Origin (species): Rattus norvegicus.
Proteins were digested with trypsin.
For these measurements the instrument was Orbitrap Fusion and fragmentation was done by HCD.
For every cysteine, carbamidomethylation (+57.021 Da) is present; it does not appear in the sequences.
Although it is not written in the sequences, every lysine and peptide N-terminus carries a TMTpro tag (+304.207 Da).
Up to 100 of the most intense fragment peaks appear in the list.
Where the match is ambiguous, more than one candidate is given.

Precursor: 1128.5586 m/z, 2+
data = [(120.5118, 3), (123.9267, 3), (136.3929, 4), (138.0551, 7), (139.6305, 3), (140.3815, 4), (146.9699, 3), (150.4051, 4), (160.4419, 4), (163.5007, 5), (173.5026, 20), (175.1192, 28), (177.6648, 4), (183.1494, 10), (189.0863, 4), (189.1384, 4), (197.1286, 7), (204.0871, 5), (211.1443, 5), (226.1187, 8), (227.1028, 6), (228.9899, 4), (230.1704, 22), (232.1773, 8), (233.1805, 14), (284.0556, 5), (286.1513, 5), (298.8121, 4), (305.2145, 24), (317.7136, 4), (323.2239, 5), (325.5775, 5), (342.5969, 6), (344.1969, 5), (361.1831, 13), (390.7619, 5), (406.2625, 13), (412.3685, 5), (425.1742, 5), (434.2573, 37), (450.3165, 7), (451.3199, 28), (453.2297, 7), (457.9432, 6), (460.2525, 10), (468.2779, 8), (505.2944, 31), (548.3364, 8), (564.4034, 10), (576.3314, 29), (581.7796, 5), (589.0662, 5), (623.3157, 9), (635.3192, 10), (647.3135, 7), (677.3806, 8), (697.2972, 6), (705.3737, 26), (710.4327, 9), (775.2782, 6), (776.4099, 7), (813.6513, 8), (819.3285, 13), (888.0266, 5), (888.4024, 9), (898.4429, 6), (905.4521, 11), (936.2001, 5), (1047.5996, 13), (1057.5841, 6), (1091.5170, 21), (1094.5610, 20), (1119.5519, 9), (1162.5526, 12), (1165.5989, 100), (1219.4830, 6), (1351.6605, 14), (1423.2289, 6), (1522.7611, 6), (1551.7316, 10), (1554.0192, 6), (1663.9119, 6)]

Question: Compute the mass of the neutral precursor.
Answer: 2255.103 Da = 2 × (m/z − 1.00728).

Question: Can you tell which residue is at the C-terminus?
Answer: Arginine, R.

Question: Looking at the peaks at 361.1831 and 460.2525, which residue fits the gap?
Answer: A difference of 99.0694 is observed; it matches valine (V), residue mass 99.0684.

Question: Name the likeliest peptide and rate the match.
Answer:
  EAAEAEADAPVFQYVGER [confident]

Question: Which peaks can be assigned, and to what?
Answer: y1 = 175.1192, y3 = 361.1831, y4 = 460.2525, y5 = 623.3157, y7 = 898.4429, y9 = 1094.5610, y10 = 1165.5989, y12 = 1351.6605, y14 = 1551.7316, b1 = 434.2573, b2 = 505.2944, b3 = 576.3314, b4 = 705.3737, b5 = 776.4099, b6 = 905.4521, b8 = 1091.5170, b9 = 1162.5526, y2-H2O = 286.1513, a1 = 406.2625, a3 = 548.3364, a4 = 677.3806, p-H2O++ = 1119.5519, int. PV = 197.1286, int. PVF = 344.1969, int. PVFQY = 635.3192, tag ion = 305.2145